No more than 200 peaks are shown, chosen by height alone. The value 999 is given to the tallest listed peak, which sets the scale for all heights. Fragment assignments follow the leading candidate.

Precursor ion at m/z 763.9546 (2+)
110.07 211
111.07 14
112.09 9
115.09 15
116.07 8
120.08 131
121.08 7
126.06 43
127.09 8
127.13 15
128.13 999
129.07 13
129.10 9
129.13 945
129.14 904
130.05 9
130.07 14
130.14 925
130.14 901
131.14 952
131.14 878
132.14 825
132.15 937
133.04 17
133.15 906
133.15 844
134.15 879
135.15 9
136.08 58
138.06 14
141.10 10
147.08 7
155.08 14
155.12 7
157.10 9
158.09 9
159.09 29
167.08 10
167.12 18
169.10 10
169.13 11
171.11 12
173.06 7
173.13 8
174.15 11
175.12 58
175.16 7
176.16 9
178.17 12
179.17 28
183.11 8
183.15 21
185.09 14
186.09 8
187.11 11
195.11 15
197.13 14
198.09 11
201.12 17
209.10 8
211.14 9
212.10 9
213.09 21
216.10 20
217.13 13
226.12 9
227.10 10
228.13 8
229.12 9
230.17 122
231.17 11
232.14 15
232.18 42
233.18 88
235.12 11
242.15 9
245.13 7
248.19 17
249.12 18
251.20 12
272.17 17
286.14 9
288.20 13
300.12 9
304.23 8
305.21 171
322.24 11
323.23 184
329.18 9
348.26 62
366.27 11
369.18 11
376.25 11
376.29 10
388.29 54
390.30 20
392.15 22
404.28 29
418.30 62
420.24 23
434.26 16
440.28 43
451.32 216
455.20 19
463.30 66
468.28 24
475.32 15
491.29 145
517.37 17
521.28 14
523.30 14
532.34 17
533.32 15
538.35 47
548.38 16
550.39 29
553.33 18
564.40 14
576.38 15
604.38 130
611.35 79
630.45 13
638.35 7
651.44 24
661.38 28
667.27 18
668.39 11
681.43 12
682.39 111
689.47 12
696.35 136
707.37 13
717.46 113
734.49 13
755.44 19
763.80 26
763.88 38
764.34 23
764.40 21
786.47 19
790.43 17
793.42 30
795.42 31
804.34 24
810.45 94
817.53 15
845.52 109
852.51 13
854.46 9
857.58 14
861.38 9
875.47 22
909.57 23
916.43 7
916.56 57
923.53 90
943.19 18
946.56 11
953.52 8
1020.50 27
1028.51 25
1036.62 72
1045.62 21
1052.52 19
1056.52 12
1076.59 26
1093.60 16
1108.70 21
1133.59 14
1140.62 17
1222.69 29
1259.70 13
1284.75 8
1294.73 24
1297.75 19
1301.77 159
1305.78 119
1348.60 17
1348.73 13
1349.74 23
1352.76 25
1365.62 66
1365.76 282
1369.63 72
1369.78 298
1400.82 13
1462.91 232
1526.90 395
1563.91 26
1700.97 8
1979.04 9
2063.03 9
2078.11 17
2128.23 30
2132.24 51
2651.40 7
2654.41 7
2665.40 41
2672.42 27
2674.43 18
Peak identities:
127.13  reporter
128.13  reporter
129.13  reporter
129.14  reporter
130.14  reporter
130.14  reporter
131.14  reporter
131.14  reporter
132.14  reporter
132.15  reporter
133.04  C(cam) immonium
133.15  reporter
133.15  reporter
134.15  reporter
135.15  reporter
159.09  W immonium
305.21  tag ion
451.32  y1+
463.30  a1+
491.29  b1+
576.38  a2+
604.38  b2+
611.35  y2+
682.39  y3+
689.47  a3+
717.46  b3+
755.44  precursor-NH3++
793.42  y4-NH3+
810.45  y4+
817.53  a4+
845.52  b4+
916.56  b5+
923.53  y5+
1036.62  y6+
1076.59  b6+
1526.90  precursor+
Plausible peptides:
1. (tmtpro)-WLLQAC(cam)K(tmtpro) [confident, 99%]
Formula: C58[13C]14H117N13[15N]4O16S
Monoisotopic mass: 1525.8936 Da
Error: +0.7 ppm
Bonds covered: 6 of 6
Precursor neutral mass: 1525.895 Da

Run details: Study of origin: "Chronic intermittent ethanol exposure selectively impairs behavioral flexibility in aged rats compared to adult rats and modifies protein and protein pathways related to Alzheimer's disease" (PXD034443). Source species: Rattus norvegicus. Conditions of this sample: material: hippocampus; time: aged (70 weeks old at start); tmt mix: ethanol gavage and water gavage rats; fraction: 2. Proteins were cut into peptides with trypsin. Instrument of acquisition: Q Exactive HF.